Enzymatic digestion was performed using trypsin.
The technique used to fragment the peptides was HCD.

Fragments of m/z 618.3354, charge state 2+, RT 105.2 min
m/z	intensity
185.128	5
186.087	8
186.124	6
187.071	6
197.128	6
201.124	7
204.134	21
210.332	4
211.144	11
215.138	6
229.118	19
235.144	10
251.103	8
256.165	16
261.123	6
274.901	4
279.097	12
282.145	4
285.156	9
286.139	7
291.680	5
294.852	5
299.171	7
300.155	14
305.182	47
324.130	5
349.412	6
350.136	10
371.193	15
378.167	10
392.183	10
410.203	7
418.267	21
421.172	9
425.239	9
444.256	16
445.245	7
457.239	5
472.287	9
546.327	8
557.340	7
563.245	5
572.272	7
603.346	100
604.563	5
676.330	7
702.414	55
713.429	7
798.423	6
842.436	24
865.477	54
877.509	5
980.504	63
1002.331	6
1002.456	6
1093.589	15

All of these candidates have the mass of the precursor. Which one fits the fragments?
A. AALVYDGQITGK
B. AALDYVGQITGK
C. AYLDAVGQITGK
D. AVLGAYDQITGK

Candidate B: AALDYVGQITGK.

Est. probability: 0.99
Marked peaks:
- y2, 204.134
- y3, 305.182
- y4, 418.267
- y5, 546.327
- y6, 603.346
- y7, 702.414
- y8, 865.477
- y9, 980.504
- y10, 1093.589
- b3, 256.165
- b4, 371.193
- y2-H2O, 186.124
- int. AL, 185.128
- int. GQ, 186.087
- int. IT-H2O, 197.128
- int. LD-CO, 201.124
- int. IT, 215.138
- int. LD, 229.118
- int. DY-CO, 251.103
- int. DY, 279.097
- int. VGQ, 285.156
- int. GQI, 299.171
- int. ALD, 300.155
- int. DYV, 378.167
- int. LDY, 392.183